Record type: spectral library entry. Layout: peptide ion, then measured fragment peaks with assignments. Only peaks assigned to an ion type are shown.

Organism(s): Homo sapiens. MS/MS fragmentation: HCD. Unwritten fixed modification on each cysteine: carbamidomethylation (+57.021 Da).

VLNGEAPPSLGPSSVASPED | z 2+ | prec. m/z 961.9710
360.140;100 y3
227.102;34 int. PE
447.172;31 y4
1339.640;20 y14
567.277;16 b6-NH3
199.108;16 int. PE-CO
945.414;15 y10
245.077;12 y2-H2O
978.528;10 b10
584.302;8 b6
539.281;7 int. PSLGPS
314.134;6 int. SPE
185.092;5 int. PS
888.405;5 y9
263.088;5 y2
372.152;4 int. NGEA
1563.816;4 b17
301.115;3 int. NGE
518.210;3 y5
342.131;3 y3-H2O
556.310;3 a6
157.097;3 int. PS-CO
395.230;3 int. PPSL
566.293;3 b6-H2O
1321.640;3 y14-H2O
327.203;3 b3
213.160;2 b2
513.268;2 b5
1546.784;2 b17-NH3
282.145;2 int. PPS
1035.547;2 b11
258.109;2 int. GEA
429.162;2 y4-H2O
1476.784;2 b16
1242.593;2 y13
865.444;2 b9
452.251;2 int. PPSLG
1545.807;2 b17-H2O
185.165;1 a2
172.071;1 int. NG
1145.529;1 y12
681.358;1 b7
1405.729;1 b15
Confidence: 99%